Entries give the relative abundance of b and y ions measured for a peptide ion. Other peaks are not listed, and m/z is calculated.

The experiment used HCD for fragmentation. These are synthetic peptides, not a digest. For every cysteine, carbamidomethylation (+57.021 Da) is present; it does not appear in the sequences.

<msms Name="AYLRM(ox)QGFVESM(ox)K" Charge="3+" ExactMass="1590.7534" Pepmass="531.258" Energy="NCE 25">
<mz_array>147.113 235.108 305.149 326.168 348.192 378.683 381.180 390.197 418.708 492.242 504.293 510.223 541.776 609.291 622.792 651.328 679.334 756.360 760.865 779.387 813.381 836.408 983.477</mz_array>
<intensity_array>20 210 60 40 20 40 100 30 110 70 20 260 30 380 240 20 999 120 130 30 80 100 90</intensity_array>
<assignment>"y1" "b2" "y5^2" "b5^2" "b3" "y6^2" "y3" "b6^2" "b7^2" "b8^2" "b4" "y4" "b9^2" "y5" "y10^2" "b5" "y11^2" "y6" "y12^2" "b6" "y7" "b7" "b8"</assignment>
</msms>

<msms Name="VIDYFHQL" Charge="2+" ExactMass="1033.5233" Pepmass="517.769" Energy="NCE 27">
<mz_array>132.102 213.160 260.160 328.187 397.219 468.235 544.288 707.351 822.378 935.462</mz_array>
<intensity_array>20 260 40 80 220 20 100 150 999 200</intensity_array>
<assignment>"y1" "b2" "y2" "b3" "y3" "y7^2" "y4" "y5" "y6" "y7"</assignment>
</msms>

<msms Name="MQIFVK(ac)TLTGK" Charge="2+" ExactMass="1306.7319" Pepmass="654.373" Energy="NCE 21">
<mz_array>147.113 204.134 260.106 305.182 373.190 418.266 519.314 520.259 524.824 588.853 619.327 689.419 788.488 789.433 890.480 935.556 1003.565 1048.640 1104.612 1176.699</mz_array>
<intensity_array>20 100 999 130 470 50 120 110 110 100 100 270 270 70 30 839 40 869 60 30</intensity_array>
<assignment>"y1" "y2" "b2" "y3" "b3" "y4" "y5" "b4" "y9^2" "y10^2" "b5" "y6" "y7" "b6" "b7" "y8" "b8" "y9" "b9" "y10"</assignment>
</msms>

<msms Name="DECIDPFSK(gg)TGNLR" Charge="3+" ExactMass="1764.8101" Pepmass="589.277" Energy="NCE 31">
<mz_array>175.119 245.077 288.203 401.730 402.246 405.107 445.246 459.267 518.192 518.780 560.315 567.307 624.820 633.218 681.362 730.271 761.378 802.453 877.340 889.485 1036.553 1133.606 1248.633</mz_array>
<intensity_array>50 220 30 70 40 230 100 220 20 70 400 999 250 30 30 10 100 90 10 250 60 150 70</intensity_array>
<assignment>"y1" "b2" "y2" "y6^2" "y3" "b3" "y7^2" "y4" "b4" "y8^2" "y5" "y9^2" "y10^2" "b5" "y11^2" "b6" "y12^2" "y6" "b7" "y7" "y8" "y9" "y10"</assignment>
</msms>

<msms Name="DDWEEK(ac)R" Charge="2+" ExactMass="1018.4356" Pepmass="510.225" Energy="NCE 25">
<mz_array>175.119 231.061 345.224 395.198 417.140 452.712 474.267 546.183 603.310 675.226 789.389</mz_array>
<intensity_array>100 210 180 789 150 50 639 70 999 20 380</intensity_array>
<assignment>"y1" "b2" "y2" "y5^2" "b3" "y6^2" "y3" "b4" "y4" "b5" "y5"</assignment>
</msms>

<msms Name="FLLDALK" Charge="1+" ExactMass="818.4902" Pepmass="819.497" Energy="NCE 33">
<mz_array>147.113 260.197 261.160 331.234 374.244 446.261 489.271 559.345 560.308 672.429 673.392</mz_array>
<intensity_array>391 443 999 700 165 741 546 608 803 113 103</intensity_array>
<assignment>"y1" "y2" "b2" "y3" "b3" "y4" "b4" "y5" "b5" "y6" "b6"</assignment>
</msms>

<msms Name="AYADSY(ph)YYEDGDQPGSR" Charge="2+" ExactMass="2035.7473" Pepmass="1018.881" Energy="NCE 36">
<mz_array>175.119 235.108 306.145 416.225 421.172 544.284 659.311 716.332 831.359 960.402 1123.465 1286.528 1616.590</mz_array>
<intensity_array>80 559 60 999 50 809 80 599 360 470 529 500 60</intensity_array>
<assignment>"y1" "b2" "b3" "y4" "b4" "y5" "y6" "y7" "y8" "y9" "y10" "y11" "y13"</assignment>
</msms>

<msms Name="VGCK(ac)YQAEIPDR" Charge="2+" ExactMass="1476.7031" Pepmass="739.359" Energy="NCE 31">
<mz_array>157.097 175.119 290.146 317.128 387.199 487.233 500.283 581.299 629.325 650.297 652.303 661.314 700.362 778.355 828.421 849.392 978.435 991.484 1091.519 1161.590 1321.620 1378.642</mz_array>
<intensity_array>30 230 30 120 999 110 330 20 210 60 20 60 460 40 549 30 50 809 20 250 20 60</intensity_array>
<assignment>"b2" "y1" "y2" "b3" "y3" "b4" "y4" "y9^2" "y5" "b5" "b11^2" "y10^2" "y6" "b6" "y7" "b7" "b8" "y8" "b9" "y9" "y10" "y11"</assignment>
</msms>

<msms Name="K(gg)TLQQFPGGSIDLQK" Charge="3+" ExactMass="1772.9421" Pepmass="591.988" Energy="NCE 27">
<mz_array>147.113 275.171 293.171 344.193 357.201 388.255 430.735 457.277 457.751 503.282 531.285 585.336 616.366 703.398 713.394 760.420 817.441 860.462 914.494 1061.563</mz_array>
<intensity_array>40 20 70 40 90 30 50 30 729 40 60 150 30 30 460 80 250 220 999 30</intensity_array>
<assignment>"y1" "y2" "b4^2" "b2" "b5^2" "y3" "b6^2" "b3" "y9^2" "y4" "y10^2" "b4" "y5" "y6" "b5" "y7" "y8" "b6" "y9" "y10"</assignment>
</msms>

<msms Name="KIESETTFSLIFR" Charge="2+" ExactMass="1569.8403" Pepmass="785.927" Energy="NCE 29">
<mz_array>175.119 242.186 322.187 371.229 435.271 458.261 548.355 587.304 635.388 688.351 782.456 789.399 883.504 936.467 984.551 1023.499 1113.594 1136.583 1200.626 1249.667 1329.668 1396.736 1442.753</mz_array>
<intensity_array>70 200 100 150 80 40 40 90 160 50 190 50 220 50 390 10 200 50 549 50 999 20 330</intensity_array>
<assignment>"y1" "b2" "y2" "b3" "y3" "b4" "y4" "b5" "y5" "b6" "y6" "b7" "y7" "b8" "y8" "b9" "y9" "b10" "y10" "b11" "y11" "b12" "y12"</assignment>
</msms>

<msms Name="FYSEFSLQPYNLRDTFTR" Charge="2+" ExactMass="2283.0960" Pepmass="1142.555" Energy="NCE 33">
<mz_array>175.119 276.167 311.139 398.171 423.235 524.283 527.214 639.310 641.831 674.282 705.860 761.314 762.402 805.918 874.398 879.452 943.973 987.489 1002.457 1069.021 1282.654 1760.828</mz_array>
<intensity_array>320 30 90 80 30 999 100 160 130 80 40 30 30 90 30 370 30 120 80 70 120 140</intensity_array>
<assignment>"y1" "y2" "b2" "b3" "y3" "y4" "b4" "y5" "y10^2" "b5" "y11^2" "b6" "y12^2" "y13^2" "b7" "y14^2" "y15^2" "y16^2" "b8" "y17^2" "y10" "b14"</assignment>
</msms>

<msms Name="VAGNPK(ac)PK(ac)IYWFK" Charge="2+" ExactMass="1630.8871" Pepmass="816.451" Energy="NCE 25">
<mz_array>147.113 171.113 228.134 294.181 342.177 439.230 480.261 609.336 643.324 645.866 702.887 731.398 756.408 766.917 989.578 1023.566 1152.641 1193.672 1290.724 1338.720 1461.789 1485.789</mz_array>
<intensity_array>30 60 20 40 160 40 40 110 90 999 80 50 20 40 30 430 20 40 340 10 10 10</intensity_array>
<assignment>"y1" "b2" "b3" "y2" "b4" "b5" "y3" "b6" "y4" "y9^2" "y10^2" "y11^2" "y5" "y12^2" "b9" "y7" "b10" "y8" "y9" "b11" "y11" "b12"</assignment>
</msms>